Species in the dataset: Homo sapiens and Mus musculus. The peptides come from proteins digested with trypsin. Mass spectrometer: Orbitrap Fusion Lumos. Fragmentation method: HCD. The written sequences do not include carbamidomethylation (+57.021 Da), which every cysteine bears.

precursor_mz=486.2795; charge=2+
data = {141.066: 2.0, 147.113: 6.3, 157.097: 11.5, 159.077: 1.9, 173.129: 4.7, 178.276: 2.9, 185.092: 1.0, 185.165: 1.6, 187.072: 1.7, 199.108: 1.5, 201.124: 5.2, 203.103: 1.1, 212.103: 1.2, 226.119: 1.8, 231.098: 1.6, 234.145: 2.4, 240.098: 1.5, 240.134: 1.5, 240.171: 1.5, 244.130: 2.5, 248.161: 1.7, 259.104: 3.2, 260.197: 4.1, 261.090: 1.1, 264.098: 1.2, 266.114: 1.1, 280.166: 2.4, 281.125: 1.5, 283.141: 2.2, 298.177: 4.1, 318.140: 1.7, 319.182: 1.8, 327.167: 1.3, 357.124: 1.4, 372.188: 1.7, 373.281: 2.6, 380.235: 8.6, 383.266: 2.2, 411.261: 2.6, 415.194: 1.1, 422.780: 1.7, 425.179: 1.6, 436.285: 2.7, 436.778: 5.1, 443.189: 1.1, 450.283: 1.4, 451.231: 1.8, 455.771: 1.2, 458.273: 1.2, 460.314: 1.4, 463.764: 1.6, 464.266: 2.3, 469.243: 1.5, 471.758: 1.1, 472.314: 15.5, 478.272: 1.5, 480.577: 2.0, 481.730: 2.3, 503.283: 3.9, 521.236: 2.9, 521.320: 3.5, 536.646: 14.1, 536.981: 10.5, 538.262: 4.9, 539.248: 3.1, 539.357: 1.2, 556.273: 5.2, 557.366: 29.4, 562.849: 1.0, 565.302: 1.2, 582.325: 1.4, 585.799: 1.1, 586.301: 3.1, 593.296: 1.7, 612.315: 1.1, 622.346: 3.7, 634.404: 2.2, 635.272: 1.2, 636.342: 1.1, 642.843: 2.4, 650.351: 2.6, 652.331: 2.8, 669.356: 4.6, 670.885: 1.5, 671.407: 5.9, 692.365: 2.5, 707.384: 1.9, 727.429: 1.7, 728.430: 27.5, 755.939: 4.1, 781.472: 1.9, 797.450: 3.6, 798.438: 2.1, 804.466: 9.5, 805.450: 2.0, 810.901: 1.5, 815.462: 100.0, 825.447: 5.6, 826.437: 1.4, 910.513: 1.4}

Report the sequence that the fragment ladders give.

The precursor m/z of 486.2795 at charge 2+ translates to a neutral mass of 970.544 Da.

From the C-terminus, the y series, with water plus one proton (19.018) as its origin:
y1 147.113: +128.095 = K
y2 260.197: +113.084 = L/I
y3 373.281: +113.084 = L/I
y4 460.314: +87.033 = S
y5 557.366: +97.052 = P
y6 671.407: +114.041 = N
y7 728.430: +57.023 = G
y8 815.462: +87.032 = S
Spacing between the final y ion and MH+: 156.09 = a gap, perhaps R, or G + V

b series, read from the N-terminus, beginning at a proton (1.007):
b ion 157.097: +156.090 = a gap, perhaps R, or G + V
b ion 244.130: +87.033 = S
b ion 415.194: +171.064 = a gap, perhaps G + N
b ion 825.447: +410.253 = an unresolved gap
Whole peptide (MH+, less water) minus the last b ion: 128.09 = K

These steps get as far as <gap 156.090>SGNPSLLK, leaving the gaps open. Each L may be isoleucine.

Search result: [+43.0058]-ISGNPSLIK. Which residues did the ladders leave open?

156.090 Da is [+43.0058]-I, whose residues add up to 156.090.
Total: 970.545 Da calculated, 970.544 Da from the precursor.

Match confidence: good, 85%
What each peak is:
- 815.46: y8
- 557.37: y5
- 728.43: y7
- 157.10: b1
- 147.11: y1
- 671.41: y6
- 825.45: b8
- 201.12: int SL
- 173.13: int SL-CO
- 298.18: int PSL
- 260.20: y2
- 797.45: y8-H2O
- 259.10: int SGN
- 373.28: y3
- 411.26: int PSLI
- 244.13: b2
- 280.17: int PSL-H2O
- 283.14: b3-H2O
- 798.44: y8-NH3
- 226.12: b2-H2O
- 460.31: y4
- 212.10: int NP
- 539.36: y5-H2O
- 415.19: b4
- 185.09: int PS